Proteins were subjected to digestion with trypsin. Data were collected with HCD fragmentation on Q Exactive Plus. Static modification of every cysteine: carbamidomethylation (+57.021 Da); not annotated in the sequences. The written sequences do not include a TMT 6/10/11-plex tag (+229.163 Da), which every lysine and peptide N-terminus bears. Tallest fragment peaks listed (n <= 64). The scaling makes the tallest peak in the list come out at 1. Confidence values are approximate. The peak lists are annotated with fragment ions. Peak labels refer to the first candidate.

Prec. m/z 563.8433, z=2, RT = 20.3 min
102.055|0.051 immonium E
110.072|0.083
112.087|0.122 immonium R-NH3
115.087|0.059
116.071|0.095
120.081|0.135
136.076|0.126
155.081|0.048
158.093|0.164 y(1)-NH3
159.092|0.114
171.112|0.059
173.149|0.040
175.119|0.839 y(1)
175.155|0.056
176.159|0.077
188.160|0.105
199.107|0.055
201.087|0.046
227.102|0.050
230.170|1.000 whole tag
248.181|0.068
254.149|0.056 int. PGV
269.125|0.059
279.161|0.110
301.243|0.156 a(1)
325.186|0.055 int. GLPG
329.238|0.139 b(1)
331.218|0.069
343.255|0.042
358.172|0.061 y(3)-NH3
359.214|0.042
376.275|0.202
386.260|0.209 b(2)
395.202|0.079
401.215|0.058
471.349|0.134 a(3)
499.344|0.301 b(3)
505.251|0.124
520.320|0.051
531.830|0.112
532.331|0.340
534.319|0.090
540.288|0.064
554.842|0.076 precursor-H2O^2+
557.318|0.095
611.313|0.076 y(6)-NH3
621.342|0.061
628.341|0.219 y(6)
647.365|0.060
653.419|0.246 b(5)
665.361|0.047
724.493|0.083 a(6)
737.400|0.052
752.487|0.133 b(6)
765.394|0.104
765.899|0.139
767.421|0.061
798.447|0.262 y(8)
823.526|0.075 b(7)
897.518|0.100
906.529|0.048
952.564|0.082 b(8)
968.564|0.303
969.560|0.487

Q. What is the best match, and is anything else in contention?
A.
1) VGLPGVAER, probability 99%

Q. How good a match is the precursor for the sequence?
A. m/z (calc) = 563.8427; error = +1.0 ppm.

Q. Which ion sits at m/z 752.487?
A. At m/z 752.487: b(6), corresponding to the first 6 residues (VGLPGV), charge 1+.

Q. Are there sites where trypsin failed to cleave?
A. No site was missed.